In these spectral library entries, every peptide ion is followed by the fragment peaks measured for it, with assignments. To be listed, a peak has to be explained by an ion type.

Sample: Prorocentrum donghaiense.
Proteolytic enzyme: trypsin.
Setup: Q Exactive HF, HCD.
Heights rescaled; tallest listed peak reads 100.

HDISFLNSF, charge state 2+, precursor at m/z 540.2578
110.071	44	Imm-H
120.081	100	Imm-F
166.086	51	y1
174.087	9	int NS-CO
184.071	6	int NS-H2O
201.123	5	int IS
202.082	15	int NS
228.134	6	int LN
235.107	12	y2-H2O
253.092	34	b2
253.118	29	y2
349.149	11	y3-H2O
350.132	8	y3-NH3
435.198	18	b4-H2O
453.208	15	b4
463.218	4	y4-NH3
572.281	11	a5
582.266	28	b5-H2O
600.276	46	b5
685.366	7	a6
695.352	3	b6-H2O
713.360	17	b6
827.407	6	b7
Posterior probability: 0.99